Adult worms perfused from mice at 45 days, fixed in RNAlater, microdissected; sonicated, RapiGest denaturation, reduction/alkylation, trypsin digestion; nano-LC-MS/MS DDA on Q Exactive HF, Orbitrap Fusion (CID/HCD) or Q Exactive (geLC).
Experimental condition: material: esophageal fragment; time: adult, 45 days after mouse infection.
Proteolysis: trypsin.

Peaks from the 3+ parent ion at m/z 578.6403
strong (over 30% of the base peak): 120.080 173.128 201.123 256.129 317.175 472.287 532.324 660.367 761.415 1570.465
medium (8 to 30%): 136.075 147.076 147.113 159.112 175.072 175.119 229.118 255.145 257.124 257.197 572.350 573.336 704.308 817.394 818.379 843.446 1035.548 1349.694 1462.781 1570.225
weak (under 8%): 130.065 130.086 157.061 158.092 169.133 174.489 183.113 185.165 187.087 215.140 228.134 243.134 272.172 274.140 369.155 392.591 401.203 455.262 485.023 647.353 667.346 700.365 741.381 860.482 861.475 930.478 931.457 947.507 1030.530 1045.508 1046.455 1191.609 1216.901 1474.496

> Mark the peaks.
- y1 +R, 175.119
- y4 +PVT, 472.287
- y5 +T, 573.336
- y6 +S, 660.367
- y7 +T, 761.415
- y8 +V, 860.482
- y9 +S, 947.507
- b2 +TV, 201.123
- b4 +EA, 401.203
- b6 +WL, 700.365
- y1-NH3, 158.092
- y4-NH3, 455.262
- y4-NH3++, 228.134
- b2-H2O, 183.113
- a2, 173.128
- int(SS-CO), 147.076
- int(SS-H2O), 157.061
- int(SS), 175.072
- int(VE), 229.118
- int(SSV-H2O), 256.129
- int(SSV), 274.140

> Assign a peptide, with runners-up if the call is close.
{"TVEAWLSSVTSTPVTR": 0.99}